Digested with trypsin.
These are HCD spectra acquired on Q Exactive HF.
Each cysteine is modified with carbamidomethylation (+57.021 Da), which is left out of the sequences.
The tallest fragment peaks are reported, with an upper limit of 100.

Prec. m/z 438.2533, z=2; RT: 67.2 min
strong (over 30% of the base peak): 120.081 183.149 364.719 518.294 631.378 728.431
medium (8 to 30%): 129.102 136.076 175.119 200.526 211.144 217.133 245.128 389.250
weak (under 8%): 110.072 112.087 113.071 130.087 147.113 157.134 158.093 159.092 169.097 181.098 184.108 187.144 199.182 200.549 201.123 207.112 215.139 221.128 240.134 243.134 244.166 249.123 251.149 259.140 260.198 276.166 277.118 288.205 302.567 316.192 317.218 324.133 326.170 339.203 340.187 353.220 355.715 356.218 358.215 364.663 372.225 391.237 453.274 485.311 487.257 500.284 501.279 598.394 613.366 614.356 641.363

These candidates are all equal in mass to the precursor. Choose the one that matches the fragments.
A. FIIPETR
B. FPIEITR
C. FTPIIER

Option: B; peptide: FPIEITR.

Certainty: almost certain, 99%
Annotated peaks: 112.09 immonium R-17, 120.08 immonium F, 158.09 y(1)-17, 175.12 y(1), 183.15 internal PI-28, 187.14 internal IT-28, 211.14 internal PI, 215.14 internal IT, 217.13 a(2), 243.13 internal IE, 245.13 b(2), 259.14 y(2)-17, 276.17 y(2), 316.19 y(5)^2, 340.19 internal PIE, 355.72 y(6)-18^2, 356.22 internal IEI, 358.22 b(3), 364.72 y(6)^2, 372.23 y(3)-17, 389.25 y(3), 453.27 internal PIEI, 487.26 b(4), 500.28 y(4)-18, 518.29 y(4), 613.37 y(5)-18, 614.36 y(5)-17, 631.38 y(5), 728.43 y(6)